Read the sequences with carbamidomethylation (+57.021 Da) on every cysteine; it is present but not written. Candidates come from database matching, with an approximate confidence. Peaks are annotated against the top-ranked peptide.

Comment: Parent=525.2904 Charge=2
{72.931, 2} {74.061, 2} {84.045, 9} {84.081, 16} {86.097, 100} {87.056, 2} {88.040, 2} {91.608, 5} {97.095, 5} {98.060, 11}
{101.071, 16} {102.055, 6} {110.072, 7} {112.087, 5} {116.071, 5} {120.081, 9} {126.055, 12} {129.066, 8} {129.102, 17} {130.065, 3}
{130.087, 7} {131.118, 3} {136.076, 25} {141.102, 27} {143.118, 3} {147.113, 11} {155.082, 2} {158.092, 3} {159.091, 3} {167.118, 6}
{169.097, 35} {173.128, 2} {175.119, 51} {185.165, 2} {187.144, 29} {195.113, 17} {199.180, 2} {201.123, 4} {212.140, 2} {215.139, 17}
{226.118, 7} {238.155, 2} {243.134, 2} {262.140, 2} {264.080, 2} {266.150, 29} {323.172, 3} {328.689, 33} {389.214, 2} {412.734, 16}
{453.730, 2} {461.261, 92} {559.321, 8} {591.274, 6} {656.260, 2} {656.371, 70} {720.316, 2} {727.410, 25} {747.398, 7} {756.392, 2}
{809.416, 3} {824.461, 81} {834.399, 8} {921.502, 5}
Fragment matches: 86.097 imm. L/I; 88.040 imm. D; 101.071 a2; 112.087 imm. R-NH3; 129.066 b2; 141.102 internal AP-CO; 155.082 internal PG; 158.092 y1-NH3; 167.118 internal PP-CO; 169.097 internal AP; 175.119 y1; 195.113 internal PP; 226.118 b3; 266.150 internal APP; 323.172 b4; 328.689 y6 2+; 389.214 y3; 412.734 y8 2+; 461.261 y9 2+; 559.321 y5; 656.371 y6; 727.410 y7; 824.461 y8
Possible sequences:
* GAPPAPGLVDR [99%]
Modified residues: none
Molecular formula: C46H76N14O14
Error: -0.3 ppm
Observed mass: 1048.566 Da
Order not fixed by the main ion series: G1-A2, G7-L8, V9-D10

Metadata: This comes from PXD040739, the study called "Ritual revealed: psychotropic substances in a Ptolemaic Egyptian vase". Sample details: material: archaeological vase residue (pulverized pottery); extract: SDS digest with trypsin (S-Trap). The peptides come from proteins digested with trypsin. The mass spectrometer used was Q Exactive Plus, with HCD as the fragmentation method.